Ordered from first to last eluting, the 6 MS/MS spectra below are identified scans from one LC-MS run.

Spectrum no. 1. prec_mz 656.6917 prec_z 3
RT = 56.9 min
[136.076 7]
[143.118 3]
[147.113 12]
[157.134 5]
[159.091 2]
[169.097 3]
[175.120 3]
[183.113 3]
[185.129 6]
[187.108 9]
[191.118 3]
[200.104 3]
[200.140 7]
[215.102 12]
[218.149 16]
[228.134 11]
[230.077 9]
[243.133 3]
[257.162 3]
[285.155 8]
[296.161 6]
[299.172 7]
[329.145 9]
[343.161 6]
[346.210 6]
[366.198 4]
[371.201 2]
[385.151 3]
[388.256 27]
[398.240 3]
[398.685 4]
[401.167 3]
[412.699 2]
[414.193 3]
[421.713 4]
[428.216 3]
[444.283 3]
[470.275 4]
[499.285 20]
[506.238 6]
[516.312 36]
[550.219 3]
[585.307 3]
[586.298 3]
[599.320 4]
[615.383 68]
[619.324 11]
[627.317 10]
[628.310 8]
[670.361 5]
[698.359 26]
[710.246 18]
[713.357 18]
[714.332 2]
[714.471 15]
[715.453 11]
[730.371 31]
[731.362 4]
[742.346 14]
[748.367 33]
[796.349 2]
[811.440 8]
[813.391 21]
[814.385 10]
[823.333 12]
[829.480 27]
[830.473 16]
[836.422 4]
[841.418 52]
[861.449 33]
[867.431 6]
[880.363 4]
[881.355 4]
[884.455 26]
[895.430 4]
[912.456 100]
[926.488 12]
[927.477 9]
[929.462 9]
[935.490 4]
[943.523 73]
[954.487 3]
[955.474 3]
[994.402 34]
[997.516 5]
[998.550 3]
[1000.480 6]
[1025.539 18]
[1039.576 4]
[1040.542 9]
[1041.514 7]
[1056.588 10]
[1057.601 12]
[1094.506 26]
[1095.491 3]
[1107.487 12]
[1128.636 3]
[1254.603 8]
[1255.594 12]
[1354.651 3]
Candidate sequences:
- VDVRDQQALNDVVQGIAK [0.99]
Formula: C83H142N26O29
Ion assignments: b8 at 912.456, y9 at 943.523, y6 at 615.383, b7 at 841.418, y5 at 516.312, y8 at 829.480, y4 at 388.256, a8 at 884.455, y5-NH3 at 499.285, b9 at 1025.539, b6 at 713.357, y2 at 218.149, b2 at 215.102, y1 at 147.113, y9-NH3 at 926.488, LN internal at 228.134, NDV internal at 329.145, a2 at 187.108, ND internal at 230.077, VQG internal at 285.155, b11 at 1254.603, y2-H2O at 200.140, ALN internal at 299.172, b3-H2O at 296.161, AL internal at 185.129, LND internal at 343.161, AL-CO internal at 157.134, b8-NH3 at 895.430, y10-NH3 at 1039.576, b4 at 470.275, b5 at 585.307, QA internal at 200.104, NDVV internal at 428.216, VQGI internal at 398.240, b7-NH3 2+ at 412.699
Looks chimeric with: HGPEEC[Carbamidomethyl]LGNIIELC[Carbamidomethyl]AQK/3 at m/z 656.65, with y3 at 346.210, y4 at 506.238, y5 at 619.324, y6 at 748.367, y7 at 861.449, b8 at 880.363, b9 at 994.402, b10 at 1107.487

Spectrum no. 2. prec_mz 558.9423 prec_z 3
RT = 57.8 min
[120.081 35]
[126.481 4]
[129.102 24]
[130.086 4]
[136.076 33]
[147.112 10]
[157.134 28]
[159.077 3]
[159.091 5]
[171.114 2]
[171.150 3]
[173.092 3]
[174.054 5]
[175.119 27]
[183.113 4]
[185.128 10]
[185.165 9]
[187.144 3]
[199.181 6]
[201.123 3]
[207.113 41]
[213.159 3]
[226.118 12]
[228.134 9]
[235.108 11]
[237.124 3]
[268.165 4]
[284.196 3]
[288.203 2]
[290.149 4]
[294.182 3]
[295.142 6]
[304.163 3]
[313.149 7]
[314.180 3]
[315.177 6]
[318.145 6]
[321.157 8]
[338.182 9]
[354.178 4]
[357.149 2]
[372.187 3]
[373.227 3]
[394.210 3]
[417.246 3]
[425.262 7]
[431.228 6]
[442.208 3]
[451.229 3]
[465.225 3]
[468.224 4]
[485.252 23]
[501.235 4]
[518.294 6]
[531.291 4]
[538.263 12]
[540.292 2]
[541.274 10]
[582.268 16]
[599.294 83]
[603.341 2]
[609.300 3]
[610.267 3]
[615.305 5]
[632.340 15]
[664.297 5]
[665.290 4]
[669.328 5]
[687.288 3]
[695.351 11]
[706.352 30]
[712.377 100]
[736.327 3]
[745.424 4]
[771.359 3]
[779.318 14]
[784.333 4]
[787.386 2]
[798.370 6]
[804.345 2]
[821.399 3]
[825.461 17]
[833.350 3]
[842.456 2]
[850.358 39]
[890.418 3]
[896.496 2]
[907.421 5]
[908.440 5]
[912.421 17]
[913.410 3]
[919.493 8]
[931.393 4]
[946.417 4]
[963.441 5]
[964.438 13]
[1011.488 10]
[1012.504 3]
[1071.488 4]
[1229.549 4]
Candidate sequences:
- AITAFTYSNPASFER [0.99]
Formula: C76H111N19O24
Ion assignments: F immonium at 120.081, Y immonium at 136.076, y6 at 706.352, a2 at 157.134, y1 at 175.119, y3 2+ at 226.118, y4 at 538.263, b2 at 185.128, y8 at 907.421, b3-H2O at 268.165, y5 at 609.300, y2 at 304.163, y3 at 451.229

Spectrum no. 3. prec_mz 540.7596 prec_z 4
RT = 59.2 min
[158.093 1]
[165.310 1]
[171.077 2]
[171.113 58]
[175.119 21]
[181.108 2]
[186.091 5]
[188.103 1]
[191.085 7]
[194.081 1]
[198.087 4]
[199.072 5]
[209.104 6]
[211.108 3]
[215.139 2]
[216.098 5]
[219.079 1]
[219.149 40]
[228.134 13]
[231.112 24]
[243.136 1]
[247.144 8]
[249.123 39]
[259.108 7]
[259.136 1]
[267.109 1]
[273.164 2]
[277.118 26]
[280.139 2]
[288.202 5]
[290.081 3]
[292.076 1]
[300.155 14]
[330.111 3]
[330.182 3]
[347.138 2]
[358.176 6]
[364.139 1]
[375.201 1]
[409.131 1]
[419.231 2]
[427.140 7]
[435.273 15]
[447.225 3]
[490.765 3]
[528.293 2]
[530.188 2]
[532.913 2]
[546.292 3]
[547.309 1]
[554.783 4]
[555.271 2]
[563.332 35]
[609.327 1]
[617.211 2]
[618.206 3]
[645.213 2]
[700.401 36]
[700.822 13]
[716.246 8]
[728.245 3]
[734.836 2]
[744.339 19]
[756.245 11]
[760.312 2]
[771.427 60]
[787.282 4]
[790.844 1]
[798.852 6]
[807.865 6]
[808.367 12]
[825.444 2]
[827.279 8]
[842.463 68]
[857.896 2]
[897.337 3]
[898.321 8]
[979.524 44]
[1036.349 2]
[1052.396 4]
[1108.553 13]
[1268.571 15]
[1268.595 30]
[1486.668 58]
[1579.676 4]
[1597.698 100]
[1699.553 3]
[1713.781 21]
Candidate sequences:
- GLEFVQSMC[Carbamidomethyl]EHAAHQFLR [0.99]
Formula: C94H142N28O27S2
Ion assignments: b14 at 1597.698, y7 at 842.463, y6 at 771.427, b2 at 171.113, y12 at 1486.668, y8 at 979.524, FV-CO internal at 219.149, EF-CO internal at 249.123, y5 at 700.401, y4 at 563.332, y10 at 1268.595, EF internal at 277.118, y1 at 175.119, y14 at 1713.781, y3 at 435.273, b3 at 300.155, y9 at 1108.553, VQ internal at 228.134, FV internal at 247.144, C[Carbamidomethyl]EH internal at 427.140, SM-CO internal at 191.085, EF-H2O internal at 259.108, y13-H2O 2+ at 798.852, HA internal at 209.104, y13 2+ at 807.865, y2 at 288.202, QS internal at 216.098, b14-H2O at 1579.676, QS-H2O internal at 198.087, y9 2+ at 554.783, b4 at 447.225, b5 at 546.292, C[Carbamidomethyl]E internal at 290.081, LE-CO internal at 215.139, y7-NH3 at 825.444, y12-H2O 2+ at 734.836, HA-CO internal at 181.108, QSM internal at 347.138, HAA internal at 280.139, a4 at 419.231, FVQ internal at 375.201, y1-NH3 at 158.093, MC[Carbamidomethyl] internal at 292.076, LE internal at 243.136, EH internal at 267.109, SM internal at 219.079, C[Carbamidomethyl]EH-H2O internal at 409.131, QS-CO internal at 188.103, b14-NH3 2+ at 790.844

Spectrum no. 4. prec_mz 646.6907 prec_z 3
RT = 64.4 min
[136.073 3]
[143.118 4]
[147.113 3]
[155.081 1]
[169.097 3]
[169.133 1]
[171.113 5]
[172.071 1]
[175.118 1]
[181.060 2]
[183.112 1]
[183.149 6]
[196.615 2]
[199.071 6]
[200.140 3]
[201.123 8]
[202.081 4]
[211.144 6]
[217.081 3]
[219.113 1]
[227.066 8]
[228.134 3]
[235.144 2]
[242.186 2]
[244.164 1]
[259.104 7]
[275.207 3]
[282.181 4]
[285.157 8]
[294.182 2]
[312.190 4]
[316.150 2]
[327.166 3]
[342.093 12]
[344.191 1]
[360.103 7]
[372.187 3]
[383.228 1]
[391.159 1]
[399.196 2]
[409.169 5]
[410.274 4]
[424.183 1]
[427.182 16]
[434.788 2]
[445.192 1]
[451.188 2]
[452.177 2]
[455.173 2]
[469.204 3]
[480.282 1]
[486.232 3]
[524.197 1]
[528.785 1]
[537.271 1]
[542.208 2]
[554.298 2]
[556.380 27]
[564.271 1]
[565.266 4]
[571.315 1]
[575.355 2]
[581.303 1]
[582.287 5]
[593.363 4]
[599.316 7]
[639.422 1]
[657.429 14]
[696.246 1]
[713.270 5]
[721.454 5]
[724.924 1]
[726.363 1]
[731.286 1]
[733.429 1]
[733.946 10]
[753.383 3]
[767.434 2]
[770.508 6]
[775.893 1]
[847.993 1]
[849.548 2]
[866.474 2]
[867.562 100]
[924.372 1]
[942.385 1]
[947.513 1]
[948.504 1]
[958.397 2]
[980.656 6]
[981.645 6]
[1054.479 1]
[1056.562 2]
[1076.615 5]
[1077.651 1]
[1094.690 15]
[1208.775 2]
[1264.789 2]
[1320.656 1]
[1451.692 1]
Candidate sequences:
- EDDISNGLNLPLTPALKK [0.99]
Formula: C85H144N22O29
Ion assignments: y8 at 867.562, y5 at 556.380, y10 at 1094.690, y6 at 657.429, b3-H2O at 342.093, NGL internal at 285.157, b2-H2O at 227.066, IS internal at 201.123, b3 at 360.103, SNG internal at 259.104, y7 at 770.508, LP internal at 211.144, LP-CO internal at 183.149, y9 at 980.656, b7-H2O at 713.270, GL internal at 171.113, GL-CO internal at 143.118, PLT internal at 312.190, PLTPAL internal at 593.363, PALK internal at 410.274, SN internal at 202.081, PAL internal at 282.181, y2 at 275.207, y1 at 147.113, a2 at 217.081, LN-CO internal at 200.140, PA internal at 169.097, LN internal at 228.134, ISNG internal at 372.187, LK internal at 242.186, b4-H2O at 455.173, b5-H2O at 542.208, y12 at 1264.789, DIS internal at 316.150, PLT-H2O internal at 294.182, y8-H2O at 849.548, b9 at 958.397, NGLN internal at 399.196, y10-NH3 at 1077.651, b7 at 731.286, IS-H2O internal at 183.112, y14 2+ at 733.429, PLTPA internal at 480.282, LTPA internal at 383.228, y6-H2O at 639.422, b10-NH3 at 1054.479, y14-NH3 2+ at 724.924, NG internal at 172.071

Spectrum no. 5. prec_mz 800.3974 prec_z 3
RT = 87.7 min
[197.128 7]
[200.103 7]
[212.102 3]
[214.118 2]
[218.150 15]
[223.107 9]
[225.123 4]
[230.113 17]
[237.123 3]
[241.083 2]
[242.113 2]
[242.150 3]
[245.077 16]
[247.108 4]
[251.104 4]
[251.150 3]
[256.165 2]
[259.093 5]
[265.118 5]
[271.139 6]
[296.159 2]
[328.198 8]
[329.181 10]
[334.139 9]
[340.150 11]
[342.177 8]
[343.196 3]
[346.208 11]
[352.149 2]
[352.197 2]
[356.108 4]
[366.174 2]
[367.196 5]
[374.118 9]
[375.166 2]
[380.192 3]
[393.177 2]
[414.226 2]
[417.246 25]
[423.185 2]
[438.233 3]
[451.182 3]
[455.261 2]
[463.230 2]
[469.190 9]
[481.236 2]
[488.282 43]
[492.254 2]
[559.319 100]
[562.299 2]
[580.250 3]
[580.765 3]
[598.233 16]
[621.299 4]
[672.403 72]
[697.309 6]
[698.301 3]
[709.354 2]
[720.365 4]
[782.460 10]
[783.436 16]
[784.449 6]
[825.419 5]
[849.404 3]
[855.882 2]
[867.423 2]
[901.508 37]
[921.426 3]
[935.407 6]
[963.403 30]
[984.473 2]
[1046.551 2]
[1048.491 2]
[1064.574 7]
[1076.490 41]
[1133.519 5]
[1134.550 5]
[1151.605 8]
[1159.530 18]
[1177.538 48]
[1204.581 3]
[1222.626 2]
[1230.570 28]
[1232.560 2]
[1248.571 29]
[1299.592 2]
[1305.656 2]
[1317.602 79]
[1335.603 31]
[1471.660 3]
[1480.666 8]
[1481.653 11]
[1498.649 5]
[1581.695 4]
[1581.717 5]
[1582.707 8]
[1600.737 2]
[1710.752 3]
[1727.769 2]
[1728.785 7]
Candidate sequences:
- [Gln->pyro-Glu]-QLDEEVEHLTASYTQLAAAQAK [0.99]
Formula: C104H163N27O38
Ion assignments: y6 at 559.319, b12-H2O at 1317.602, y7 at 672.403, b10 at 1177.538, y5 at 488.282, b9 at 1076.490, y9 at 901.508, b12 at 1335.603, b8 at 963.403, b11 at 1248.571, b11-H2O at 1230.570, y4 at 417.246, b10-H2O at 1159.530, TQ internal at 230.113, DE internal at 245.077, y8-NH3 at 783.436, b5 at 598.233, y2 at 218.150, b13-NH3 at 1481.653, b3 at 340.150, y3 at 346.208, y3-NH3 at 329.181, b4 at 469.190, DEE internal at 374.118, SY-CO internal at 223.107, SYT-H2O internal at 334.139, y11 at 1151.605, b14-H2O M+1 at 1582.707, b13-H2O at 1480.666, y3-H2O at 328.198, AAAQ internal at 342.177, AQ internal at 200.103, a2 at 197.128, y10 at 1064.574, AAQ internal at 271.139, a8 at 935.407, b6 at 697.309, b14-H2O at 1581.717, EE internal at 259.093, YT internal at 265.118, b2 at 225.123, DEE-H2O internal at 356.108, YT-H2O internal at 247.108, SY internal at 251.104, b4-H2O at 451.182, TQ-H2O internal at 212.102, HL internal at 251.150, YT-CO internal at 237.123, EHL internal at 380.192, QL internal at 242.150, b15-NH3 at 1710.752, TQL internal at 343.196, AAA internal at 214.118, LAA internal at 256.165, VEH internal at 366.174, b15 at 1727.769, a9 at 1048.491, SYT internal at 352.149, EE-H2O internal at 241.083, YTQ-H2O internal at 375.166, HLT internal at 352.197, y10-H2O at 1046.551, EHLT internal at 481.236, YTQ internal at 393.177, TASY internal at 423.185, b15-NH3 2+ at 855.882

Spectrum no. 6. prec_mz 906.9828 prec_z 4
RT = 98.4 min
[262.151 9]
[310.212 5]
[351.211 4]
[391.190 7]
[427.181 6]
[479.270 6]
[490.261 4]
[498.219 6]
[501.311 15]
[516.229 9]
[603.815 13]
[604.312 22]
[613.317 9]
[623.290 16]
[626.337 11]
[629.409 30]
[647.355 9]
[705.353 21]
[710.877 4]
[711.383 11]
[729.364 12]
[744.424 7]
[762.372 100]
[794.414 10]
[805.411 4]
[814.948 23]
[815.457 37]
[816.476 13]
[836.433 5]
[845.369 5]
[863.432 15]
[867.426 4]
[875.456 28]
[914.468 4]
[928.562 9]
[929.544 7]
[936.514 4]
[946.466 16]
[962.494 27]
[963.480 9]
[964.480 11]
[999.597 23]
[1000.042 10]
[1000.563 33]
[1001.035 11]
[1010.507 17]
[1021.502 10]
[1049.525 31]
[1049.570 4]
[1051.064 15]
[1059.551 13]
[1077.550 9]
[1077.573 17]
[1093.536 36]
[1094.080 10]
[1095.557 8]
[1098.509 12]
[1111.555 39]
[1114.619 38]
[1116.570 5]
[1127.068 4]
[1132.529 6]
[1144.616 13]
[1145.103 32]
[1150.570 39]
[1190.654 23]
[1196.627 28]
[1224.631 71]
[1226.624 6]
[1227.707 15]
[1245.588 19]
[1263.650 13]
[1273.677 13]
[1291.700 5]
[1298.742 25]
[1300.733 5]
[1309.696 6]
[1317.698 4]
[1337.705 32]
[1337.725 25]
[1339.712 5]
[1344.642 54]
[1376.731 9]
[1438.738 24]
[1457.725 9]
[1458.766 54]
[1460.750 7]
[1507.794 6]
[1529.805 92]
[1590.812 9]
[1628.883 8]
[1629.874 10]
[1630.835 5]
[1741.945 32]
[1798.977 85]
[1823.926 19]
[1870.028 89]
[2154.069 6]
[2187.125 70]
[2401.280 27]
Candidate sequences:
- FPPRQPASETLLTSTEAGLVAC[Carbamidomethyl]ALDALADKGAVVR [0.99]
Formula: C158H262N44O51S
Ion assignments: y15 at 1529.805, y19 at 1870.028, y18 at 1798.977, b11 at 1224.631, y22 at 2187.125, y14 at 1458.766, b10 at 1111.555, y11 at 1114.619, y8 at 815.457, b10-H2O at 1093.536, y17 at 1741.945, y6 at 629.409, y24 at 2401.280, b12 at 1337.725, y13 at 1298.742, y16 2+ at 814.948, y10 at 999.597, b11-NH3 2+ at 604.312, b9 at 1010.507, y12 at 1227.707, y5 at 501.311, b11-H2O 2+ at 603.815, y23 2+ at 1144.616, b5 at 626.337, b13-NH3 2+ at 711.383, y22 2+ at 1094.080, y20 2+ at 1000.042, y16 M+1 at 1629.874, y9 at 928.562, y16 at 1628.883, y7 at 744.424, PPRQ internal at 479.270, b14-H2O at 1507.794, b15-NH3 2+ at 805.411, PPR internal at 351.211, b13-H2O 2+ at 710.877

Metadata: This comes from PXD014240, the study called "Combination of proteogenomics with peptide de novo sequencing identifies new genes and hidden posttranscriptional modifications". Species of origin: Sordaria macrospora. The sample: strain: R19027 (wild type); genotype: wild type; genome: PRJNA391581; material: mycelium; time: 7 days; medium: BMM liquid medium; method: trypsin digestion, pH 8. The proteins had been digested by trypsin.